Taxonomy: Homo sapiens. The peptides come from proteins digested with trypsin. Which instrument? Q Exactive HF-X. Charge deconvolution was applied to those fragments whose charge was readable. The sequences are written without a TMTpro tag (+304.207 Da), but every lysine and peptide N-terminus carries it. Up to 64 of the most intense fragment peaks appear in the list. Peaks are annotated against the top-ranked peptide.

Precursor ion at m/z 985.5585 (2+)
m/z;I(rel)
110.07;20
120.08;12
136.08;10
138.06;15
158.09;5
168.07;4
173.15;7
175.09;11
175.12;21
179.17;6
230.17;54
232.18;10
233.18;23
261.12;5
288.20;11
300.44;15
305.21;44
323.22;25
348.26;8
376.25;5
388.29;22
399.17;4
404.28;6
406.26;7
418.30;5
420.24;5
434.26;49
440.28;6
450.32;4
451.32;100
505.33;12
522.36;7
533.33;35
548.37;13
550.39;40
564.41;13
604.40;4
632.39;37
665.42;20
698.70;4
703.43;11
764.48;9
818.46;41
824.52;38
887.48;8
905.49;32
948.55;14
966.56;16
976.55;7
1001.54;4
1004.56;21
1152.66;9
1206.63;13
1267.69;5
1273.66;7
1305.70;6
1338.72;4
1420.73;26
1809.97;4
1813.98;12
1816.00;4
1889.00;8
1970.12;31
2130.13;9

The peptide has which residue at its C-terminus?
Residue: lysine (K).

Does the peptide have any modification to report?
Yes, report oxidation on W8.

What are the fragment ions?
451.32  y1
550.39  y2
665.42  y3
764.48  y4
966.56  y5
1152.66  y7
1267.69  y8
1338.72  y9
434.26  b1
533.33  b2
632.39  b3
703.43  b4
818.46  b5
905.49  b6
1004.56  b7
1206.63  b8
1305.70  b9
1420.73  b10
948.55  y5-18
887.48  b6-18
406.26  a1
505.33  a2
604.40  a3
976.55  p-18(2+)
1970.12  p
305.21  cleaved tag

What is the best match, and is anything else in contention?
EVVADSVW[+15.9949]VDVK
ID confidence: high

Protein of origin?
Complement C3 (C3, P01024), residues 545 to 556 (not unique: other genes encoding it, 1).

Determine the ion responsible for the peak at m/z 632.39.
Ion b3 is the peak at m/z 632.39: the first 3 residues (EVV), charge 1+.